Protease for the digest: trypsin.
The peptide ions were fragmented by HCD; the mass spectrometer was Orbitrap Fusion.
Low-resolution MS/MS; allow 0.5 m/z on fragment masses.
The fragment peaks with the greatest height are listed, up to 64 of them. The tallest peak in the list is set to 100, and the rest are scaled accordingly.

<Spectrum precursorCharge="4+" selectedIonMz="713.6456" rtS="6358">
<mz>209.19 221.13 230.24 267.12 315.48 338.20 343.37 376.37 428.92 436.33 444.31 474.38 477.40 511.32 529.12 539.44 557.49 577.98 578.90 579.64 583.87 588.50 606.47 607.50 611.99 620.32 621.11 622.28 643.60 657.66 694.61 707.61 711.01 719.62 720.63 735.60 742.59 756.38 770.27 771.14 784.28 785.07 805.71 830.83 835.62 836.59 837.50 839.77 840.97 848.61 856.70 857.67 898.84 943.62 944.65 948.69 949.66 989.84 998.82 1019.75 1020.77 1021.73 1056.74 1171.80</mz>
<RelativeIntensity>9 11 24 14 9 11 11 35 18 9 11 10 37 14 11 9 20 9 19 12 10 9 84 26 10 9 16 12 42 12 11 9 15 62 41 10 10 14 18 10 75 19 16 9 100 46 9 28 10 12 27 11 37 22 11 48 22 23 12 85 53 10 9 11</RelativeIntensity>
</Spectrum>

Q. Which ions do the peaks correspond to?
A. 835.62 is b(5) | 1019.75 is b(7) | 606.47 is y(3) | 784.28 is y(13)++ | 719.62 is y(4) | 1020.77 is b(7) 13C | 948.69 is b(6) | 836.59 is b(5) 13C | 643.60 is b(9)++ | 477.40 is y(2) | 898.84 is b(15)++ | 376.37 is y(1) | 856.70 is y(5) | 607.50 is y(3) 13C | 989.84 is b(17)-H2O++ | 943.62 is y(6) | 949.66 is b(6) 13C | 557.49 is b(3) | 578.90 is b(8)++ | 428.92 is y(5)++ | 770.27 is b(12)++ | 805.71 is b(13)++ | 848.61 is y(14)++ | 998.82 is b(17)++ | 657.66 is y(10)++ | 1171.80 is y(8) | 857.67 is y(5) 13C | 343.37 is b(1) | 944.65 is y(6) 13C | 529.12 is y(7)++ | 735.60 is y(12)++ | 588.50 is y(3)-H2O | 1056.74 is y(7)

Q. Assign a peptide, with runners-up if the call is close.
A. [+229.1629]-LTLYDIAHT[+27.9949]PGVAADLSHIETK[+229.1629]
Match probability: 90%

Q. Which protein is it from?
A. Malate dehydrogenase, mitochondrial (MDH2, P40926), residues 53 to 74.